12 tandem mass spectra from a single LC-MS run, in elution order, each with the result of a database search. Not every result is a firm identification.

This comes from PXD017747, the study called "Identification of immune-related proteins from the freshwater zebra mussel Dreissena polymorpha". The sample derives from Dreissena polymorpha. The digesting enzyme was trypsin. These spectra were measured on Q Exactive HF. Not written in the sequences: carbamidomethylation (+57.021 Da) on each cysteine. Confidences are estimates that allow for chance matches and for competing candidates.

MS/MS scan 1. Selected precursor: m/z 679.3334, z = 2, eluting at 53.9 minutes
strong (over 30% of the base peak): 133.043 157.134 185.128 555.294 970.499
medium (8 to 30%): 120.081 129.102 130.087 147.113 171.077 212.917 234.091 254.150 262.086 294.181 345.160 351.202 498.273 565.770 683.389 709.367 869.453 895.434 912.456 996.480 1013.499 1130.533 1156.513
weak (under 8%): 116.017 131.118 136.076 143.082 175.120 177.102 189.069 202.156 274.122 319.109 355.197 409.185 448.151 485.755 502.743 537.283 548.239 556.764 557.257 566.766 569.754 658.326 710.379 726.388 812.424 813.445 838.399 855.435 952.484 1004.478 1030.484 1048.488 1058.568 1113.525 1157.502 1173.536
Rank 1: ALCTGEK[Carbamyl]GFGFK
Reliability: fairly high
Peak assignments: 120.081 [imm. F] | 129.102 [y1-H2O] | 130.087 [y1-NH3] | 133.043 [imm. C(cam)] | 147.113 [y1] | 157.134 [a2] | 185.128 [b2] | 234.091 [internal CT-CO] | 262.086 [internal CT] | 274.122 [internal LC] | 294.181 [y2] | 319.109 [internal CTG] | 345.160 [b3] | 351.202 [y3] | 409.185 [internal GFGF] | 448.151 [internal CTGE] | 498.273 [y4] | 555.294 [y5] | 709.367 [y6-NH3] | 726.388 [y6] | 838.399 [y7-NH3] | 855.435 [y7] | 895.434 [y8-NH3] | 912.456 [y8] | 996.480 [y9-NH3] | 1013.499 [y9] | 1156.513 [y10-NH3] | 1173.536 [y10]

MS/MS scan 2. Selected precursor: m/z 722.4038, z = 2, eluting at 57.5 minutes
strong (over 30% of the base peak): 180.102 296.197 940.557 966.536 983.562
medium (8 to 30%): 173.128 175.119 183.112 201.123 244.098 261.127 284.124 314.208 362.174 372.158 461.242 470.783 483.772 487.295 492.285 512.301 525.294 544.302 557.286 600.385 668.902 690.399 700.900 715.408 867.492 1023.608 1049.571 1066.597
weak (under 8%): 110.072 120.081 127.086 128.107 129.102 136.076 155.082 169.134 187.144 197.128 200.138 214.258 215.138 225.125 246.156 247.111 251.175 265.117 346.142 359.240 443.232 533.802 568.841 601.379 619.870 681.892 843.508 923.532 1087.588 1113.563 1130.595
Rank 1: VTIM[Oxidation]PK[Carbamyl]DIQLAR
Reliability: fairly high
Peak assignments: 173.128 [a2] | 175.119 [y1] | 183.112 [b2-H2O] | 187.144 [internal TI-CO] | 197.128 [internal TI-H2O] | 201.123 [b2] | 215.138 [internal TI] | 246.156 [y2] | 261.127 [internal IM[Oxidation]] | 296.197 [b3-H2O] | 314.208 [b3] | 359.240 [y3] | 362.174 [internal TIM[Oxidation]] | 443.232 [b4-H2O] | 461.242 [b4] | 483.772 [y8-NH3++] | 487.295 [y4] | 492.285 [y8++] | 557.286 [y9-NH3++] | 600.385 [y5] | 690.399 [p-CH4SO++] | 715.408 [y6] | 966.536 [y8-NH3] | 983.562 [y8] | 1066.597 [y9-CH4SO] | 1113.563 [y9-NH3] | 1130.595 [y9]

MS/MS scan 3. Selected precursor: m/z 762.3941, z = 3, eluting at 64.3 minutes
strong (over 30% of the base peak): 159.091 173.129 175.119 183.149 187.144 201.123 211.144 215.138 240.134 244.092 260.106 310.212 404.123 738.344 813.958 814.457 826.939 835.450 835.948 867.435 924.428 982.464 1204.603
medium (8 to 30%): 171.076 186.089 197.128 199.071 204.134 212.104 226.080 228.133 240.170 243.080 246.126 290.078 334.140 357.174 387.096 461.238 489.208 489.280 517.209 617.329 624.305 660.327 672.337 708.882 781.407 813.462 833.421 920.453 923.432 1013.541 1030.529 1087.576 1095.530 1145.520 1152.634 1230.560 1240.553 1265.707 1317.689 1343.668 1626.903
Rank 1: VCENIPIVLCGNKVDIK[Carbamyl]DR
Reliability: very low
Peak assignments: 175.119 [y1] | 260.106 [b2] | 461.238 [y3] | 624.305 [y10++] | 672.337 [y5-NH3] | 826.939 [y14-NH3++] | 835.450 [y14++] | 835.948 [y14++ iso1] | 1013.541 [y17++] | 1087.576 [y9] | 1230.560 [y10-NH3] | 1343.668 [y11-NH3]

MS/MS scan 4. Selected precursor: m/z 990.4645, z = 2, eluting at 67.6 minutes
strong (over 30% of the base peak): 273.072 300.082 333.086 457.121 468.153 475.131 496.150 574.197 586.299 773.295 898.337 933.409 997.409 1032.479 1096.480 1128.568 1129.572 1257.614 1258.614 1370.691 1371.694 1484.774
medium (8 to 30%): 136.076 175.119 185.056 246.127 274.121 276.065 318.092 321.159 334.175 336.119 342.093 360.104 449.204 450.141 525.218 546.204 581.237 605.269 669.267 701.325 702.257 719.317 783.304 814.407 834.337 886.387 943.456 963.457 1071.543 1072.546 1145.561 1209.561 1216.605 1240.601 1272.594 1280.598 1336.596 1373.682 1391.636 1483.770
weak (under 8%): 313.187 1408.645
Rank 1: CDGYILEGKELDFYTR picked at isotope +1
Reliability: high
Peak assignments: 136.076 [imm. Y] | 175.119 [y1] | 276.065 [b2] | 333.086 [b3] | 334.175 [internal GYI] | 336.119 [internal DGY] | 449.204 [internal DGYI] | 468.153 [a4] | 496.150 [b4] | 586.299 [y4] | 701.325 [y5] | 814.407 [y6] | 943.456 [y7] | 1071.543 [y8] | 1072.546 [y8 iso1] | 1128.568 [y9] | 1129.572 [y9 iso1] | 1257.614 [y10] | 1258.614 [y10 iso1] | 1370.691 [y11] | 1371.694 [y11 iso1] | 1483.770 [y12] | 1484.774 [y12 iso1]

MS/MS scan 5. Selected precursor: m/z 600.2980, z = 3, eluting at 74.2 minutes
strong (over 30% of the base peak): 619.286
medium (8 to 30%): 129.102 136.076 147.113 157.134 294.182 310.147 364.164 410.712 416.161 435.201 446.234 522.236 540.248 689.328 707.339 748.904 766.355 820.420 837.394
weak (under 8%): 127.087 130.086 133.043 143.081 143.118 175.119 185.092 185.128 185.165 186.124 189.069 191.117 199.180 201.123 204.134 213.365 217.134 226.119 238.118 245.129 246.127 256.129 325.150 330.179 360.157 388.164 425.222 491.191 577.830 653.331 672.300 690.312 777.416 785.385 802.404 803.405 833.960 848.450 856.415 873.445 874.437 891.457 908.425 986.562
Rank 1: TGK[Carbamyl]ETFLAAAFPSACGK
Reliability: medium
Other candidates: [Carbamyl]-TGKETFLAAAFPSACGK - very low
These differ only in where the modification sits.
Peak assignments, taking the likeliest candidate: 129.102 [y1-H2O] | 130.086 [y1-NH3] | 133.043 [imm. C(cam)] | 143.081 [internal AA] | 147.113 [y1] | 157.134 [internal LA-CO] | 185.092 [internal PS] | 185.128 [internal LA] | 186.124 [y2-H2O] | 204.134 [y2] | 217.134 [internal FP-CO] | 238.118 [internal PSA-H2O] | 245.129 [internal FP] | 256.129 [internal PSA] | 310.147 [y6++] | 330.179 [b3] | 364.164 [y3] | 410.712 [b7++] | 416.161 [internal PSAC] | 435.201 [y4] | 446.234 [b8++] | 522.236 [y5] | 619.286 [y6] | 689.328 [b6-H2O] | 690.312 [b6-NH3] | 707.339 [b6] | 766.355 [y7] | 802.404 [b7-H2O] | 803.405 [b7-NH3] | 820.420 [b7] | 837.394 [y8] | 873.445 [b8-H2O] | 874.437 [b8-NH3] | 891.457 [b8] | 908.425 [y9]

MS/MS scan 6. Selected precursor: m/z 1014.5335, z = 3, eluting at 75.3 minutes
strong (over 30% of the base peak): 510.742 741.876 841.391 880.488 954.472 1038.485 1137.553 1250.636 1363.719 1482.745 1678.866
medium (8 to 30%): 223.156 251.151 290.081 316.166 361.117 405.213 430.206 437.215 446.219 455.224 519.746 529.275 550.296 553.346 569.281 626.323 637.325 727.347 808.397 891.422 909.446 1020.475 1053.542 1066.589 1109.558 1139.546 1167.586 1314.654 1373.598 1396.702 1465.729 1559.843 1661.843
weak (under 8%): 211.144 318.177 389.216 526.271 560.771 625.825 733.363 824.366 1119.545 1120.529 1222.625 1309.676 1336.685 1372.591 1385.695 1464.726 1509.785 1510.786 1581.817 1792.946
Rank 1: no confident match

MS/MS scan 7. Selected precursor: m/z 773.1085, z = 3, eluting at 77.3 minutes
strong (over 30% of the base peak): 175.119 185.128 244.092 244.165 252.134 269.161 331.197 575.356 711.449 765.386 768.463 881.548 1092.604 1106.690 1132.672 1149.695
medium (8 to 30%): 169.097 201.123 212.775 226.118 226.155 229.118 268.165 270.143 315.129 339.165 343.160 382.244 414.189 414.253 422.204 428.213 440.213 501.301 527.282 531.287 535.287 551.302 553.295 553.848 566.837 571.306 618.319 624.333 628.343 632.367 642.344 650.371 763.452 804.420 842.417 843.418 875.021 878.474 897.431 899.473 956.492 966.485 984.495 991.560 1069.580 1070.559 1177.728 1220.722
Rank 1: AIGGEVPATSTLAPK[Carbamyl]IGPLGLSPK
Reliability: fairly high
Peak assignments: 185.128 [b2] | 226.155 [y2-H2O] | 244.092 [internal GGE] | 244.165 [y2] | 252.134 [internal PAT-H2O] | 268.165 [internal VPA] | 270.143 [internal PAT] | 331.197 [y3] | 343.160 [internal GGEV] | 382.244 [internal PK[Carbamyl]I] | 428.213 [b5] | 501.301 [y5] | 527.282 [b6] | 566.837 [y11-NH3++] | 571.306 [internal PATSTL] | 575.356 [y11++] | 624.333 [b7] | 711.449 [y7] | 768.463 [y8] | 881.548 [y9] | 966.485 [b11-H2O] | 984.495 [b11] | 1132.672 [y11-NH3] | 1149.695 [y11] | 1220.722 [y12]

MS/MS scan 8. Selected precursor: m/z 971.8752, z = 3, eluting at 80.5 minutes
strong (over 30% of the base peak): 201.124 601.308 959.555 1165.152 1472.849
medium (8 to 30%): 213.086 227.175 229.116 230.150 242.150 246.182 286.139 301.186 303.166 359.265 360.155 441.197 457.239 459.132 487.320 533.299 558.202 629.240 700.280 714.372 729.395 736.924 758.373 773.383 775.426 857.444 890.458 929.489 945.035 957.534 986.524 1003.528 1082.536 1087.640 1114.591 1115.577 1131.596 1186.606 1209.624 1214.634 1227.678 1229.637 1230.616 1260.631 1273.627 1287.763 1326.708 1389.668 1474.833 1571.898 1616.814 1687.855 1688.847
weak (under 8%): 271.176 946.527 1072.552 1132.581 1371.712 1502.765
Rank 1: DLGK[Carbamyl]KPDIDGFLVGGASLKPDFIQIVK
Reliability: fairly high
Peak assignments: 201.124 [a2] | 213.086 [internal PD] | 229.116 [b2] | 242.150 [internal IQ] | 246.182 [y2] | 286.139 [b3] | 359.265 [y3] | 360.155 [internal PDF] | 441.197 [internal PDID] | 457.239 [b4] | 487.320 [y4] | 736.924 [y14++] | 857.444 [b17++] | 945.035 [y18++] | 959.555 [y8] | 1082.536 [b10] | 1087.640 [y9] | 1165.152 [y22++] | 1229.637 [b11] | 1287.763 [y11] | 1472.849 [y14] | 1571.898 [y15]

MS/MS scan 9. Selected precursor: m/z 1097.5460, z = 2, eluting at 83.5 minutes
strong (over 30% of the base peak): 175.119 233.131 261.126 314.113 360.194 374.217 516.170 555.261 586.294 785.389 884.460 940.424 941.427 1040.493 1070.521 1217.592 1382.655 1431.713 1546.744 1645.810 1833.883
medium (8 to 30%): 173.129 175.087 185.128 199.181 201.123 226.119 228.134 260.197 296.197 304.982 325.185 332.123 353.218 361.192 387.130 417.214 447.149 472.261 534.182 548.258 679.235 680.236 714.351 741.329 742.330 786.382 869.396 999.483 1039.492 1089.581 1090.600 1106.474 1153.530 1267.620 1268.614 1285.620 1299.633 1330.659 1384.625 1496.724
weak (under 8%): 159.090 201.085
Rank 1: M[Oxidation]LVGMVDTIFADVAQPDQAR picked at isotope +1
Reliability: high
Peak assignments: 175.119 [y1] | 226.119 [internal QP] | 233.131 [a2] | 261.126 [b2] | 296.197 [b3-CH4SO] | 353.218 [b4-CH4SO] | 360.194 [b3] | 374.217 [y3] | 417.214 [b4] | 548.258 [b5] | 586.294 [y5] | 714.351 [y6] | 785.389 [y7] | 884.460 [y8] | 999.483 [y9] | 1070.521 [y10] | 1217.592 [y11] | 1330.659 [y12] | 1431.713 [y13] | 1546.744 [y14] | 1645.810 [y15] | 1833.883 [y17]

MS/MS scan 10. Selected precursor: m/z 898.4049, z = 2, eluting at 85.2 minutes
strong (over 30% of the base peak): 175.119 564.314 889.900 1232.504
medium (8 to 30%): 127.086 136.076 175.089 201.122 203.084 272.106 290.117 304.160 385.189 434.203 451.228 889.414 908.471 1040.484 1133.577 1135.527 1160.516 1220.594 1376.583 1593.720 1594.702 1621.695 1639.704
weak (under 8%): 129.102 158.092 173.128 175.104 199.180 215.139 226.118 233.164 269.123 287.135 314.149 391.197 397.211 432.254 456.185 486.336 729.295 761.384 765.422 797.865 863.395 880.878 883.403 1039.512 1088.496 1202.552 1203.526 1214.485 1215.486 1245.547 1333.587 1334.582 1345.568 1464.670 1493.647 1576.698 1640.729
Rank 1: AMSIMNSFVNDIFER and a sodium ion in place of a proton (+21.982 Da), position not fixed by the fragments
Reliability: low
Peak assignments: 158.092 [y1-NH3] | 173.128 [internal SI-CO] | 175.089 [a2] | 175.119 [y1] | 201.122 [internal SI] | 203.084 [b2] | 272.106 [b3-H2O] | 287.135 [y2-NH3] | 290.117 [b3] | 304.160 [y2] | 385.189 [b4-H2O] | 434.203 [y3-NH3] | 451.228 [y3] | 564.314 [y4] | 889.414 [p-H2O++] | 889.900 [p-NH3++] | 1214.485 [b11-H2O] | 1215.486 [b11-NH3] | 1232.504 [b11] | 1245.547 [y10-NH3] | 1345.568 [b12] | 1376.583 [y11-NH3] | 1576.698 [y13-NH3] | 1593.720 [y13] | 1621.695 [b14]

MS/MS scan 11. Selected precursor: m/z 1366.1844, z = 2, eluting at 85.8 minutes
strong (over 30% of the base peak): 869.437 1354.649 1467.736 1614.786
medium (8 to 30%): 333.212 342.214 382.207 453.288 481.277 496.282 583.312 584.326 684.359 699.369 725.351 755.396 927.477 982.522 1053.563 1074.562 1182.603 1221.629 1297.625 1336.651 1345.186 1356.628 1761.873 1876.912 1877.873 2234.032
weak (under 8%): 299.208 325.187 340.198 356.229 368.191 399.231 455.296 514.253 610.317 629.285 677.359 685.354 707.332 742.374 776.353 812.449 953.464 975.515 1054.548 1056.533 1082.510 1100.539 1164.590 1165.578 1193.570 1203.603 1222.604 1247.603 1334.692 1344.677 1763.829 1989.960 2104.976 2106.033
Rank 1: LGK[Carbamyl]GVEDLDFFIGDEALNATSYSVK
Reliability: fairly high
Peak assignments: 325.187 [b3-NH3] | 333.212 [y3] | 342.214 [b3] | 382.207 [b4-NH3] | 399.231 [b4] | 481.277 [b5-NH3] | 496.282 [y4] | 583.312 [y5] | 610.317 [b6-NH3] | 684.359 [y6] | 725.351 [b7-NH3] | 742.374 [b7] | 755.396 [y7] | 869.437 [y8] | 953.464 [b9-NH3] | 982.522 [y9] | 1053.563 [y10] | 1100.539 [b10-NH3] | 1164.590 [y11-H2O] | 1165.578 [y11-NH3] | 1182.603 [y11] | 1247.603 [b11-NH3] | 1297.625 [y12] | 1336.651 [y13-H2O] | 1354.649 [y13] | 1467.736 [y14] | 1614.786 [y15] | 1761.873 [y16] | 1876.912 [y17] | 1989.960 [y18] | 2104.976 [y19] | 2234.032 [y20]

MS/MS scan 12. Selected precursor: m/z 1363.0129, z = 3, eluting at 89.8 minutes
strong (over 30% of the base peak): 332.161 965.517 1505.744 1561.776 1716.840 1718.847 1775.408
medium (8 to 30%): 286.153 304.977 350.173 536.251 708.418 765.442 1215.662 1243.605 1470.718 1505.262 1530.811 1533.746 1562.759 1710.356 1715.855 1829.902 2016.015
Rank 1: YSVWIGGSILASLSSFQQM[Oxidation]WISKQEYDEAGPSIVHR picked at isotope +1
Reliability: low
Other candidates: YSVWIGGSILASLSSFQQMW[Oxidation]ISKQEYDEAGPSIVHR picked at isotope +1 - very low
These differ only in where the modification sits.
Peak assignments, taking the likeliest candidate: 332.161 [b3-H2O] | 350.173 [b3] | 536.251 [b4] | 708.418 [y6] | 765.442 [y7] | 965.517 [y9] | 1243.605 [y11] | 1505.744 [y26++] | 1710.356 [y31-H2O++] | 1715.855 [y15] | 1829.902 [b33-NH3++]